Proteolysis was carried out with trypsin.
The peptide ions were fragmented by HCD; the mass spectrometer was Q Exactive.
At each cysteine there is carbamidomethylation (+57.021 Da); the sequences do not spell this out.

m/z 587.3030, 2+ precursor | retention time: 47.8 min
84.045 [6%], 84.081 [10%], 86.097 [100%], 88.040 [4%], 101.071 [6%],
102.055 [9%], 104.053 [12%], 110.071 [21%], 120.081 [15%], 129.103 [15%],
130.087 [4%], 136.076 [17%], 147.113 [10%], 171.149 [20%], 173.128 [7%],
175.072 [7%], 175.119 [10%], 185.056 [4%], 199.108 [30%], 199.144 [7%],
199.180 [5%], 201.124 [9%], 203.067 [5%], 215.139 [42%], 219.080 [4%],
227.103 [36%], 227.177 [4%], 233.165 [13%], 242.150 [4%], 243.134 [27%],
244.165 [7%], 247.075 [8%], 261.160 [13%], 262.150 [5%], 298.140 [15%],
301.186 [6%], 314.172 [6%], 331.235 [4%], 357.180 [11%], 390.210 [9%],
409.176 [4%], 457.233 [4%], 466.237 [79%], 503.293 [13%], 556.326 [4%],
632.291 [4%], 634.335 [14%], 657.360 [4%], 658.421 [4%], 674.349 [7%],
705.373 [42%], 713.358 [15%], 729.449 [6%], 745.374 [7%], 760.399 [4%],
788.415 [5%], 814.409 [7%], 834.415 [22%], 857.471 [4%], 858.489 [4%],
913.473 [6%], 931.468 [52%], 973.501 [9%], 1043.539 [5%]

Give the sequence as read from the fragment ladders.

The precursor ion at m/z 587.3030 carries charge 2+, so its neutral mass is 1172.591 Da.

y ladder, read from the C-terminal end, beginning with water plus a proton (19.018):
y1 175.119: +156.101 = R
y2 262.150: +87.031 = S
y3 390.210: +128.060 = Q
y4 503.293: +113.083 = L/I
y5 634.335: +131.042 = M
y6 705.373: +71.038 = A
y7 834.415: +129.042 = E
y8 931.468: +97.053 = P
Subtracting the last y ion from MH+: 242.13 = tentatively E + L/I, or K + N, order unknown

So far the sequence reads {242.13}PEAMLQSR, with masses in place of the unread parts. Any L could be I.

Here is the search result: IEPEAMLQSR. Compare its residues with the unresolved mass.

242.13 = IE (calculated 242.127)
Its calculated mass is 1172.586 Da, and the precursor gives 1172.591.

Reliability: near certain
Fragment annotation:
imm E-H2O 84.045
imm L/I 86.097
imm Q 101.071
imm E 102.055
imm M 104.053
y1+ 175.119
EP-CO internal 199.108
a2+ 215.139
EP internal 227.103
LQ internal 242.150
b2+ 243.134
y2+ 262.150
PEA internal 298.140
y3+ 390.210
y8-H2O++ 457.233
y8++ 466.237
y4+ 503.293
y5+ 634.335
y6+ 705.373
y7+ 834.415
y8+ 931.468